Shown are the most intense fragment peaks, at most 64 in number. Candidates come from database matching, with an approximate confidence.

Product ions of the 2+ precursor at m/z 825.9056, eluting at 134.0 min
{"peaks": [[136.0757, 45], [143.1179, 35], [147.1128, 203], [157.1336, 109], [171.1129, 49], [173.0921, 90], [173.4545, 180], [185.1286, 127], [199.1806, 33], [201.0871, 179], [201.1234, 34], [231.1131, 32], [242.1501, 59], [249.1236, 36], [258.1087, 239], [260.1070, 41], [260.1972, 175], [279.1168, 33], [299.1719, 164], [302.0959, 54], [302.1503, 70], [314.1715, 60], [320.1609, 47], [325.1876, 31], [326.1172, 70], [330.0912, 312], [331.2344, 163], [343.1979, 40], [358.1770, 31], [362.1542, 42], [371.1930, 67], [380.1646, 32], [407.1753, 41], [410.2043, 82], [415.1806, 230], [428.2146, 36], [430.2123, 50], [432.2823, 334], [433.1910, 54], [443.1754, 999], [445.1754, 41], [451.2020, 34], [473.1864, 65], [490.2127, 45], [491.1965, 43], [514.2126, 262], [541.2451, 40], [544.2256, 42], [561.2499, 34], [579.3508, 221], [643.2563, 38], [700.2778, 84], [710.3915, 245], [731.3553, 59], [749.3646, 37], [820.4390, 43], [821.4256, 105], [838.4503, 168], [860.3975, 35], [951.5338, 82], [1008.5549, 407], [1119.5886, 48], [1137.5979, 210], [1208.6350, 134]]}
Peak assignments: 147.1128 = y1, 260.1972 = y2, 331.2344 = y3, 432.2823 = y4, 579.3508 = y5, 710.3915 = y6, 838.4503 = y7, 951.5338 = y8, 1008.5549 = y9, 1137.5979 = y10, 1208.6350 = y11, 330.0912 = b2, 443.1754 = b3, 514.2126 = b4, 643.2563 = b5, 700.2778 = b6, 820.4390 = y7-18, 821.4256 = y7-17, 1119.5886 = y10-18, 302.0959 = a2, 415.1806 = a3, 143.1179 = int GL-28, 157.1336 = int LA-28, 171.1129 = int GL, 173.0921 = int TA, 185.1286 = int LA, 201.0871 = int AE, 231.1131 = int FT-18, 242.1501 = int LQ, 249.1236 = int FT, 258.1087 = int AEG, 260.1070 = int QM, 279.1168 = int MF, 299.1719 = int GLQ, 302.1503 = int FTA-18, 314.1715 = int LAE, 320.1609 = int FTA, 362.1542 = int MFT-18, 371.1930 = int LAEG, 380.1646 = int MFT, 407.1753 = int QMF, 428.2146 = int EGLQ, 430.2123 = int GLQM, 451.2020 = int MFTA
Best hit: C(pyrocam)WLAEGLQMFTALK
Est. probability: 75%
Neutral mass: 1649.797 Da

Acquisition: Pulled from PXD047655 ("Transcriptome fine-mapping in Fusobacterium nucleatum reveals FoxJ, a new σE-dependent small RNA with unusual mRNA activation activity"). Taxonomy: Fusobacterium nucleatum subsp. nucleatum ATCC 23726. enzyme=trypsin. Mass spectrometer: Orbitrap Fusion. Fragmentation method: HCD.